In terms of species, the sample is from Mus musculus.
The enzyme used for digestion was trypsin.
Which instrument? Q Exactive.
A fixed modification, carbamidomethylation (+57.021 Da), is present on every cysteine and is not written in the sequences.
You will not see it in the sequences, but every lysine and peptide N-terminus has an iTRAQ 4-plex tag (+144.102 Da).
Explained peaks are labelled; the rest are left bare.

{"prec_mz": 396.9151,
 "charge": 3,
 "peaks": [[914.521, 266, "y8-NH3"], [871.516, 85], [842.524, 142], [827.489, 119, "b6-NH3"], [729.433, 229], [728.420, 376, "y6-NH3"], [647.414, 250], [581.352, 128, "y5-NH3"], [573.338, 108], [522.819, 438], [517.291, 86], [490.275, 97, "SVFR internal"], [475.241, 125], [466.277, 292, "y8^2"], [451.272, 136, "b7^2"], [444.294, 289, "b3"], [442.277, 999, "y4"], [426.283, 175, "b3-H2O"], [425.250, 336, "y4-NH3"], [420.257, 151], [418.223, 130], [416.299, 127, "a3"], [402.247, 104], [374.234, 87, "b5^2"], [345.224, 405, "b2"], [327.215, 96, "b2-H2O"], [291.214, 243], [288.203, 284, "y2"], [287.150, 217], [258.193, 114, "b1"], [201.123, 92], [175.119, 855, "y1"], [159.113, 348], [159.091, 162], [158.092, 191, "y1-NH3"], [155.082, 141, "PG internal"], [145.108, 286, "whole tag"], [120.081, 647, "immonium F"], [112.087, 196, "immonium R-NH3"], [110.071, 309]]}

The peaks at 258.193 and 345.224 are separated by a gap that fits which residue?
Between the peaks lies a gap of 87.031, matching serine (S), for which the residue mass is 87.032.

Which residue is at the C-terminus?
That is arginine (R).

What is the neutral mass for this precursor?
1187.723 Da, which is the difference m/z − 1.00728 multiplied by 3.

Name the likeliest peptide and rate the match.
ISVFRPGLR
Chance of being right: 99%

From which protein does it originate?
Single-stranded DNA-binding protein, mitochondrial (Ssbp1, Q9CYR0), residues 87 to 95.

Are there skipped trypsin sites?
None.

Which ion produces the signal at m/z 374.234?
The identity of the m/z 374.234 peak is b5^2: the first 5 residues (ISVFR), charge 2+.

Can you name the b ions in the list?
b1, b2, b3, b5 and b7.